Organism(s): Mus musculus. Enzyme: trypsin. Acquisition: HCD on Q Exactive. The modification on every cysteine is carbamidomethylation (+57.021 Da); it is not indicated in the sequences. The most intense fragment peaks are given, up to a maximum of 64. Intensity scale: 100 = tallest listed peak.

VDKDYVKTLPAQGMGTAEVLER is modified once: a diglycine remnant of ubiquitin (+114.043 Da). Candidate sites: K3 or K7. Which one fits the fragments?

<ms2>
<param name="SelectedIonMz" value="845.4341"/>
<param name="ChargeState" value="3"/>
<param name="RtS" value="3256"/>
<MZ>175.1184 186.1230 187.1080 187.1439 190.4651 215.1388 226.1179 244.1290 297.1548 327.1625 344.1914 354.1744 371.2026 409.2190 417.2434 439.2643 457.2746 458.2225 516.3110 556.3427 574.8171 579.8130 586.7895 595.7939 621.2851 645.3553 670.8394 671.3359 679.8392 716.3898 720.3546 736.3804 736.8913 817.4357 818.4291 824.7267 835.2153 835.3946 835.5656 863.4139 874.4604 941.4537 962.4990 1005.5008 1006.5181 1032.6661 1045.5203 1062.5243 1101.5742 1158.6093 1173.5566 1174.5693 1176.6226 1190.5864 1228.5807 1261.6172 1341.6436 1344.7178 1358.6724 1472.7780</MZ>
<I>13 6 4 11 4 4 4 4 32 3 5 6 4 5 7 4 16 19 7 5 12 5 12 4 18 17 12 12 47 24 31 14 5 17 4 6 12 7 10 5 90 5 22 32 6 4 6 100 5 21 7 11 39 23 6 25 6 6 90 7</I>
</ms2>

The modification sits at K7, so the peptide is VDKDYVK(gg)TLPAQGMGTAEVLER. b4 at 458.2225, b5 at 621.2851 and b6 at 720.3546: consistent with K7, not with K3.

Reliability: 0.99
Peak identities: {"y1": 175.1184, "a2": 187.1080, "int. TL-CO": 187.1439, "int. TL": 215.1388, "int. DK": 244.1290, "int. PAQ": 297.1548, "int. K(gg)T": 344.1914, "int. PAQG": 354.1744, "y7 2+": 409.2190, "y3": 417.2434, "int. K(gg)TL-H2O": 439.2643, "int. K(gg)TL": 457.2746, "b4": 458.2225, "y4": 516.3110, "int. VK(gg)TL": 556.3427, "b9-H2O 2+": 579.8130, "y11-H2O 2+": 586.7895, "y11 2+": 595.7939, "b5": 621.2851, "y5": 645.3553, "y13-H2O 2+": 670.8394, "y13-H2O 2+ isotope": 671.3359, "y13 2+": 679.8392, "y6": 716.3898, "b6": 720.3546, "y14 2+": 736.3804, "b12 2+": 736.8913, "y7": 817.4357, "y8": 874.4604, "b7": 962.4990, "y9": 1005.5008, "b8-H2O": 1045.5203, "y10": 1062.5243, "b9-H2O": 1158.6093, "y11-NH3": 1173.5566, "b9": 1176.6226, "y11": 1190.5864, "y12": 1261.6172, "y13-NH3": 1341.6436, "b11": 1344.7178, "y13": 1358.6724, "b12": 1472.7780}